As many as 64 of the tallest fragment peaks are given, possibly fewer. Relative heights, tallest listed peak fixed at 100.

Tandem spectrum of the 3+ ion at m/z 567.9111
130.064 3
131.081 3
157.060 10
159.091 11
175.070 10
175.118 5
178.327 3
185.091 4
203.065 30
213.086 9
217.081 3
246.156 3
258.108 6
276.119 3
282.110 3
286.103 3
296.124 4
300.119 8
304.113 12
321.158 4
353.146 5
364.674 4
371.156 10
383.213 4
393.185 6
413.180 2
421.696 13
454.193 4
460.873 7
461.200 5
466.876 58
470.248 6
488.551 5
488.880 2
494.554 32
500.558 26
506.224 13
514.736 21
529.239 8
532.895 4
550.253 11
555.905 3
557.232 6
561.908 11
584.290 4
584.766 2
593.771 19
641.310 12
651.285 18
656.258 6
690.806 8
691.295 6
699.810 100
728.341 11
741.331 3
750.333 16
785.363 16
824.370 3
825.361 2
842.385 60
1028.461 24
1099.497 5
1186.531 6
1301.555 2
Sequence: SDTPDSAWGGSGNSHAR
How sure: firm, 99%
Lower-ranked matches: none found
Formula: C68H100N24O28; Calculated monoisotopic mass: 1700.7139 Da; Precursor error: -1.4 ppm; Measured neutral mass: 1700.711 Da; Residues the ladder does not order: S1-D2
Ion assignments:
175.118  y1 +R
246.156  y2 +A
383.213  y3 +H
470.248  y4 +S
584.290  y5 +N
641.310  y6 +G
321.158  y6++
728.341  y7 +S
364.674  y7++
785.363  y8 +G
393.185  y8++
842.385  y9 +G
421.696  y9++
1028.461  y10 +W
514.736  y10++
1099.497  y11 +A
550.253  y11++
1186.531  y12 +S
593.771  y12++
1301.555  y13 +D
651.285  y13++
699.810  y14++ +P
466.876  y14+++
750.333  y15++ +T
500.558  y15+++
203.065  b2 +SD
304.113  b3 +T
824.370  y9-H2O
825.361  y9-NH3
413.180  y9-NH3++
506.224  y10-NH3++
584.766  y12-H2O++
690.806  y14-H2O++
691.295  y14-NH3++
741.331  y15-H2O++
286.103  b3-H2O
656.258  b7-H2O
175.070  a2
276.119  a3
561.908  precursor-H2O+++
185.091  int. PD-CO
213.086  int. PD
217.081  int. DT
282.110  int. PDS-H2O
300.119  int. PDS
371.156  int. PDSA
557.232  int. PDSAW
159.091  Imm-W

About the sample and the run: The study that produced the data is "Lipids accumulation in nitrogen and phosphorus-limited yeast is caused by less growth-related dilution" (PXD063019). The study covers Yarrowia lipolytica and Rhodotorula toruloides. Conditions of this sample: strain: IFO0880; material: cells; method: label-free data-dependent acquisition, Orbitrap Fusion Lumos. The proteins were cleaved with trypsin. How were the ions fragmented? By HCD.